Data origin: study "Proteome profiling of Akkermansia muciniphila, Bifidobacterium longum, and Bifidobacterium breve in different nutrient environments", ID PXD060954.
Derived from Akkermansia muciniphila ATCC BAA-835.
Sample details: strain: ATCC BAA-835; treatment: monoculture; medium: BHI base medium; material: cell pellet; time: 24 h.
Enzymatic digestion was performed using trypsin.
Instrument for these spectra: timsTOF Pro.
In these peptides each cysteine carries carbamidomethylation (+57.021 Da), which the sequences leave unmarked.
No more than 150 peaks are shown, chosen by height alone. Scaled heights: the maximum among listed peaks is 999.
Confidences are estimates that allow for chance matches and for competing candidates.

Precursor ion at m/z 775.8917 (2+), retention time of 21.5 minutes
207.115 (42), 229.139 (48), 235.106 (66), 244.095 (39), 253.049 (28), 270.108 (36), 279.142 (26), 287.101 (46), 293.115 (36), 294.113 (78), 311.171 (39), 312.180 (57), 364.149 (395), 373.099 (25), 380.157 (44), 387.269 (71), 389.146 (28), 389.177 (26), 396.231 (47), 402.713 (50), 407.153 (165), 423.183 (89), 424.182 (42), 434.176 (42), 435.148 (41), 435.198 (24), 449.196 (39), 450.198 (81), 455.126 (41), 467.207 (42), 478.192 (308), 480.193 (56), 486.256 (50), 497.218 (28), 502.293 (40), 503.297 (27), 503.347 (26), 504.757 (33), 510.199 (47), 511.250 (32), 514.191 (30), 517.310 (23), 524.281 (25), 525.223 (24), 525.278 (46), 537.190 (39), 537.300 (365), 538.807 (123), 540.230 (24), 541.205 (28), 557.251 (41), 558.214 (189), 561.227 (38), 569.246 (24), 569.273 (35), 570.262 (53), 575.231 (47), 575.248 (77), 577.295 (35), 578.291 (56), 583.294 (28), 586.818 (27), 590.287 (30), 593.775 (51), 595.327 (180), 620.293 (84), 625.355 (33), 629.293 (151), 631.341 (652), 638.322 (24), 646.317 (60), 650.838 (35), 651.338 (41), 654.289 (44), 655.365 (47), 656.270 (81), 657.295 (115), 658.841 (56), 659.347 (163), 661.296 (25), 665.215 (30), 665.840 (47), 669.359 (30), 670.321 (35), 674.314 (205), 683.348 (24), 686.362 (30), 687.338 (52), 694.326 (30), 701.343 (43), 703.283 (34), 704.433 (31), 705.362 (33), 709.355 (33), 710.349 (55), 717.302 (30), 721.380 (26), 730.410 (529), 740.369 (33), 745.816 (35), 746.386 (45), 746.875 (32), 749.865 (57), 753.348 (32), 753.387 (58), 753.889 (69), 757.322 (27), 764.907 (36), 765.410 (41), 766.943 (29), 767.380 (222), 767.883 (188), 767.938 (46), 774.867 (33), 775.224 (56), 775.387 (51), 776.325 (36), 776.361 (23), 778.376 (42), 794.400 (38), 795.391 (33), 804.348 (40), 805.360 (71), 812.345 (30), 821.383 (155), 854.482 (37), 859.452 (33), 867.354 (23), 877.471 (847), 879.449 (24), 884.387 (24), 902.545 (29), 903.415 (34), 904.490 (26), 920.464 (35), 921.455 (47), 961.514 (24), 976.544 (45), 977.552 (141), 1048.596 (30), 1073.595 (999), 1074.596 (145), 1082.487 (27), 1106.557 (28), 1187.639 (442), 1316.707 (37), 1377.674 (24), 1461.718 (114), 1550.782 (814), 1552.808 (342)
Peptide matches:
1. AYENPVFVEDLVR (99%)
Molecular formula: C71H107N17O22; Theoretical neutral mass: 1549.7777 Da; Bond coverage: 10 of 12; Protein's organism: Akkermansia muciniphila; Neutral mass: 1549.769 Da; Order not shown by the fragments: L11-R13
Fragment matches: y3 387.269 | y4 502.293 | y5 631.341 | y6 730.410 | y7 877.471 | y8 976.544 | y9 1073.595 | y9 2+ 537.300 | y10 1187.639 | y11 1316.707 | y11 2+ 658.841 | y12 2+ 740.369 | b2 235.106 | b3 364.149 | b4 478.192 | b5 575.248 | b6 674.314 | b7 821.383 | b8 920.464 | y7-H2O 859.452 | y12-H2O 1461.718 | b5-NH3 558.214 | b6-NH3 657.295 | b7-NH3 804.348 | b8-NH3 903.415 | a2 207.115 | a4 450.198 | a6 646.317 | precursor-NH3 2+ 767.380 | precursor 1550.782 | YE internal 293.115 | NPV internal 311.171 | YEN-H2O internal 389.146 | YEN internal 407.153 | PVFVED internal 687.338 | y4 iso1 503.297 | precursor-NH3 2+ iso1 767.883 | y9 iso1 1074.596